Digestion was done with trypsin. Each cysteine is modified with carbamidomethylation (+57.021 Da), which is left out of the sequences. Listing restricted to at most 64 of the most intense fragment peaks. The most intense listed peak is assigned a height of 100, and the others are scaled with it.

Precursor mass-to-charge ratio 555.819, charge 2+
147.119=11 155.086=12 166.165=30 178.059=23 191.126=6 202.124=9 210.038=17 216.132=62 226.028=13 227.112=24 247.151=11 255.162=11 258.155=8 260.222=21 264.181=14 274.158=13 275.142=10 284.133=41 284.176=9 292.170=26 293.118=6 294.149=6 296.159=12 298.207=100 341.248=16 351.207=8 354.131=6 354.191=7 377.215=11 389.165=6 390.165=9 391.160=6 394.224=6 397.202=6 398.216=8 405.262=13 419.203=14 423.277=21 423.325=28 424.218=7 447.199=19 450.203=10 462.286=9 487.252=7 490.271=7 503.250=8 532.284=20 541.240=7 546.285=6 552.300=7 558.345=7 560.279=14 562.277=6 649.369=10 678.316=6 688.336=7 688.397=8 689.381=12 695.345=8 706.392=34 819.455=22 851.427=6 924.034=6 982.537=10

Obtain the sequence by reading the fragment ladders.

The precursor has m/z 555.819 and charge 2+, which gives a neutral mass of 1109.623 Da.

y-ion series, C-terminus onward, starting at 19.018 (water plus a proton):
y1 147.119: +128.101 = K
y3 423.277: +276.158 = a mass that would fit L/I + Y
y4 552.300: +129.023 = E
y5 649.369: +97.069 = P
y6 706.392: +57.023 = G
y8 982.537: +276.145 = a mass that would fit L/I + Y
Intact peptide (MH+) less the final y ion: 128.09 = K

In the b series, reading runs from the N-terminus and begins at a proton (1.007):
b2 292.170: +291.163 = a mass that would fit K + Y
b3 405.262: +113.092 = L/I
b4 462.286: +57.024 = G
b6 688.397: +226.111 = a mass that would fit E + P
Step from the last b ion to MH+ less water: 404.22 = a gap of unknown composition

Joining the ladders at b 292.170 and y 982.537: 163.07 = Y

From these steps alone: KYLGPE[gap 276.158]K. Mass does not tell L from I, so L stands for either.

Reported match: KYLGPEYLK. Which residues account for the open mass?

Gap 276.158 -> YL (276.147)
The peptide's calculated mass is 1109.612 Da.

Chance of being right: 0.99
Fragment ions: 147.119 -> y1, 264.181 -> a2, 274.158 -> b2-H2O, 275.142 -> b2-NH3, 292.170 -> b2, 405.262 -> b3, 423.277 -> y3, 462.286 -> b4, 552.300 -> y4, 649.369 -> y5, 688.397 -> b6, 689.381 -> y6-NH3, 706.392 -> y6, 819.455 -> y7, 851.427 -> b7, 982.537 -> y8